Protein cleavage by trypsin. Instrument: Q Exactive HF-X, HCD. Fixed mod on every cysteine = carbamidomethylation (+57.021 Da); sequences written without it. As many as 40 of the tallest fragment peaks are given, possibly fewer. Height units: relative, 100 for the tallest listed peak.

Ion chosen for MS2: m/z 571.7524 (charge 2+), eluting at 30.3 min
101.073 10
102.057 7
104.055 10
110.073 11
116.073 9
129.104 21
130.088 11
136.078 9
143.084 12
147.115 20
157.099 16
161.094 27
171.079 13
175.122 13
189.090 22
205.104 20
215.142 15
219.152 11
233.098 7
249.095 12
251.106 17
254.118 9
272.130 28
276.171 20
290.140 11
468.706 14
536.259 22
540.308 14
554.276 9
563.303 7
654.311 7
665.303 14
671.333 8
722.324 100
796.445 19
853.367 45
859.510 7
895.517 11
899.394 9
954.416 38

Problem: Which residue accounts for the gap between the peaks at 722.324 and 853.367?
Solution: Peak-to-peak difference 131.043; matches methionine (M), residue mass 131.040.

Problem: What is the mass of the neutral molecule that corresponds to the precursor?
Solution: Taking the proton mass 1.00728 off the m/z and then multiplying by 2 gives 1141.490 Da.

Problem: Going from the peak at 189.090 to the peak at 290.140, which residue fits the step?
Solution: The two peaks differ by 101.050; this matches threonine (T), residue mass 101.048.

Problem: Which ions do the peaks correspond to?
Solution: 102.057 [immonium E] | 104.055 [immonium M] | 161.094 [a2] | 171.079 [b2-18] | 175.122 [y1] | 189.090 [b2] | 205.104 [internal TM-28] | 233.098 [internal TM] | 272.130 [b3-18] | 276.171 [y2] | 290.140 [b3] | 468.706 [y8-18^2] | 536.259 [y4] | 665.303 [y5] | 722.324 [y6] | 853.367 [y7] | 954.416 [y8]

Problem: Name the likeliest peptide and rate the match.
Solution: TSTMGEMETR
Probability correct: 0.99

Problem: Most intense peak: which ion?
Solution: The peak at m/z 722.324 belongs to y6, i.e. the last 6 residues (GEMETR), charge 1+.

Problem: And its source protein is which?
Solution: Dihydrolipoamide acetyltransferase component of pyruvate dehydrogenase complex (CKN69_11240, A0A7Z8G3R1, Carnobacterium divergens), residues 309 to 318; number of other genes with the same peptide: 1.

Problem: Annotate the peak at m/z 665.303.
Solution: m/z 665.303 is y5: the last 5 residues (EMETR), charge 1+.

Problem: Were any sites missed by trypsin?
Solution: Missed sites: 0.